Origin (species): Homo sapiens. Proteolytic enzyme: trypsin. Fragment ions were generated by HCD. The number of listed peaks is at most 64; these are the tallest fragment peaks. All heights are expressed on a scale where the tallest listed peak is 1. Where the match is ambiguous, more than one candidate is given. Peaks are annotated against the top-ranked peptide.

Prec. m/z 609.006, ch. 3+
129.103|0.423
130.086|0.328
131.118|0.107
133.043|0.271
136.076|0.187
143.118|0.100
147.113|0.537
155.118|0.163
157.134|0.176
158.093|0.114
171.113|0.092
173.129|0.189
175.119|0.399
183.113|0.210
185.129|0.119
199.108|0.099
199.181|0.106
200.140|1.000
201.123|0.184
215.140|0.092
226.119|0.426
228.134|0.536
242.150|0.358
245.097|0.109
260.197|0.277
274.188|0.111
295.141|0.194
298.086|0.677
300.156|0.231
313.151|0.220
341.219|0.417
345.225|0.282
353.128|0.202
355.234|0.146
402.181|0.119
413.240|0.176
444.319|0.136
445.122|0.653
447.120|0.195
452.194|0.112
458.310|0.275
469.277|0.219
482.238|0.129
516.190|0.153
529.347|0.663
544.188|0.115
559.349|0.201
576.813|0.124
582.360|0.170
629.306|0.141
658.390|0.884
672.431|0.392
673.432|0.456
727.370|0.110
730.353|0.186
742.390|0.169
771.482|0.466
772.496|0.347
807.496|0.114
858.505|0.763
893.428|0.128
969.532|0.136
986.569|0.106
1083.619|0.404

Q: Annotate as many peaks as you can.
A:
y1 +R: 175.12
y2 +V: 274.19
y3 +A: 345.23
y4 +L: 458.31
y5 +A: 529.35
y6 +E: 658.39
y7 +L: 771.48
y8 +S: 858.51
y9 +Q: 986.57
y10 +P: 1083.62
b2 +NL: 228.13
b3 +L: 341.22
b4 +Q: 469.28
b5 +L: 582.36
b6 +C(+57.02): 742.39
y1-NH3: 158.09
y9-NH3: 969.53
a2: 200.14
internal-AV-CO: 143.12
internal-AL-CO: 157.13
internal-AV: 171.11
internal-SL-CO: 173.13
internal-SL-H2O: 183.11
internal-AL: 185.13
internal-SL: 201.12
internal-PQ: 226.12
internal-LQ: 242.15
internal-PQS-H2O: 295.14
internal-PQS: 313.15
internal-LLQ: 355.23
internal-QLC(+57.02): 402.18
C(cam) immonium: 133.04

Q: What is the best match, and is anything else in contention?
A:
1. NLLQLC(+57.02)PQSLEALAVR: 0.99

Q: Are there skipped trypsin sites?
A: No.

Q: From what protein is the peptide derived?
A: Connector enhancer of kinase suppressor of ras 1 (CNKSR1, Q969H4), residues 37 to 52.

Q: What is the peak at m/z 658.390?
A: The peak at m/z 658.390 comes from y6, that is, the last 6 residues (EALAVR), charge 1+.

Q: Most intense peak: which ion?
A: m/z 200.140 is a2: the first 2 residues (NL), charge 1+, minus CO.